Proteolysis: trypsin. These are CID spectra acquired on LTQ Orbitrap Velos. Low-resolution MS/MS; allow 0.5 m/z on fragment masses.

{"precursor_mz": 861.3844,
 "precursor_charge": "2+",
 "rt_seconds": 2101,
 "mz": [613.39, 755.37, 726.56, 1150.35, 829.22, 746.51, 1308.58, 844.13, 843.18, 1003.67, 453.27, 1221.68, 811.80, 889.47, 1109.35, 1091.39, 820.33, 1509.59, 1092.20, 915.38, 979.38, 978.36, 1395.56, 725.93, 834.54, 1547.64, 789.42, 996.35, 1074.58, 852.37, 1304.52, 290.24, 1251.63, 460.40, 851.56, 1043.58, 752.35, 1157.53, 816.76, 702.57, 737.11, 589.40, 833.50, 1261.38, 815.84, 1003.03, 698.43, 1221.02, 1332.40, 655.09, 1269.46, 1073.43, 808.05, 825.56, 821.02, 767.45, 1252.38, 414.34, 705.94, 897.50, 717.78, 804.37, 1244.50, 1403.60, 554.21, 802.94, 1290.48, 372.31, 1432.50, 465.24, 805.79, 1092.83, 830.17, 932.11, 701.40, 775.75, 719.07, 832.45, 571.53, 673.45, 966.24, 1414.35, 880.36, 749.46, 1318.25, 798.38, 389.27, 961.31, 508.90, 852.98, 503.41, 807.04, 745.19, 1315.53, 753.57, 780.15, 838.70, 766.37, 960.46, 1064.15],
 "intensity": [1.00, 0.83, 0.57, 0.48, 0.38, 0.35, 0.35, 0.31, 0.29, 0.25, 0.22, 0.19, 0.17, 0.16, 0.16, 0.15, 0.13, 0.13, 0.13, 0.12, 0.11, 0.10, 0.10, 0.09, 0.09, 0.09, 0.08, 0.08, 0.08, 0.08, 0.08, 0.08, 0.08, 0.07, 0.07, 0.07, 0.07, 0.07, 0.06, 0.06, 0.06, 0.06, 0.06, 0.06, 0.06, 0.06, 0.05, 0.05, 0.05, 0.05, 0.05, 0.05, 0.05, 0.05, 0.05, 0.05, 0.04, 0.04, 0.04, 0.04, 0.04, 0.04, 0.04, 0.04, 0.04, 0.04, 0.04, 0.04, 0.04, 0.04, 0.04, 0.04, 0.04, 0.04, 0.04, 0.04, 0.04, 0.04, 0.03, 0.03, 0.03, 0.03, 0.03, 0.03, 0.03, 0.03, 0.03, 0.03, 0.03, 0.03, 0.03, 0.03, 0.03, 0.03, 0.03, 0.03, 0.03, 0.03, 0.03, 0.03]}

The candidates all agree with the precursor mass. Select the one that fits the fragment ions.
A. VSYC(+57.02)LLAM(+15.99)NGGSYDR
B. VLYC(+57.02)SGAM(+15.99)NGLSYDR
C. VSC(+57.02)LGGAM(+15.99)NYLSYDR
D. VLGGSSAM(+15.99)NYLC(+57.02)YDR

Answer: D (VLGGSSAM(+15.99)NYLC(+57.02)YDR). Count the b and y ions that match: 8 for A, 9 for B, 9 for C and 23 for D.

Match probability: 0.99
Ions assigned: 290.24 -> y2 | 453.27 -> y3 | 613.39 -> y4 | 726.56 -> y5 | 889.47 -> y6 | 1003.67 -> y7 | 1150.35 -> y8 | 1221.68 -> y9 | 1308.58 -> y10 | 1395.56 -> y11 | 1509.59 -> y13 | 755.37 -> y13++ | 811.80 -> y14++ | 414.34 -> b5 | 833.50 -> b9 | 996.35 -> b10 | 1109.35 -> b11 | 1269.46 -> b12 | 1547.64 -> b14 | 1290.48 -> y10-H2O | 746.51 -> y13-H2O++ | 701.40 -> b8-H2O | 978.36 -> b10-H2O | 979.38 -> b10-NH3 | 1091.39 -> b11-H2O | 1251.63 -> b12-H2O